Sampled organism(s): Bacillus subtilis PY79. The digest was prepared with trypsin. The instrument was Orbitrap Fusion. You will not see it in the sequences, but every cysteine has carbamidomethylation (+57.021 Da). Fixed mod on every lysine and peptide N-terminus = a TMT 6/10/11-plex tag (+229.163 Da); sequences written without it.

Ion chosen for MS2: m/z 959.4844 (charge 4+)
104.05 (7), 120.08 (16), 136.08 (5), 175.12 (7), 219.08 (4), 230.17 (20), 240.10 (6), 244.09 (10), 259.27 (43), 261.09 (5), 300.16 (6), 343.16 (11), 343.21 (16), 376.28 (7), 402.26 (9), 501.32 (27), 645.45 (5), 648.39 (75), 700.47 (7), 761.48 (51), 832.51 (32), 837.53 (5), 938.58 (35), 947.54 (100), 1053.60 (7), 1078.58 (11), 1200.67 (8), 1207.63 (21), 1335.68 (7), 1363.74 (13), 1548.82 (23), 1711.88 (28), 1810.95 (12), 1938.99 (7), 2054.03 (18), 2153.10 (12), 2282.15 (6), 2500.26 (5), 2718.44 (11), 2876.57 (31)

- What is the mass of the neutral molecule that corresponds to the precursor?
  First m/z − 1.00728, then × 4: 3833.908 Da.

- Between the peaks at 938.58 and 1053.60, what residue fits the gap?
  A residue mass of 115.03, that of aspartate (D), matches the observed gap of 115.02.

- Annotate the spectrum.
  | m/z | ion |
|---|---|
| 175.12 | y1 |
| 343.21 | y3 |
| 700.47 | y4 |
| 837.53 | y5 |
| 938.58 | y6 |
| 1053.60 | y7 |
| 1200.67 | y8 |
| 1363.74 | y9 |
| 1548.82 | y11 |
| 1711.88 | y12 |
| 1810.95 | y13 |
| 2054.03 | y15 |
| 2153.10 | y16 |
| 2282.15 | y17 |
| 2500.26 | y19 |
| 402.26 | b2 |
| 501.32 | b3 |
| 648.39 | b4 |
| 761.48 | b5 |
| 832.51 | b6 |
| 947.54 | b7 |
| 1078.58 | b8 |
| 1207.63 | b9 |
| 1335.68 | b10 |
| 244.09 | internal NE |
| 261.09 | internal ME |
| 300.16 | internal IAD |
| 343.16 | internal EVN |
| 104.05 | immonium M |
| 120.08 | immonium F |
| 136.08 | immonium Y |
| 230.17 | intact tag |

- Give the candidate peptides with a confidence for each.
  {"ATVFIADMEQFAEVNEVYGQYFDTHKPAR": "99%"}

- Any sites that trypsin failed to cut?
  Missed sites: 0.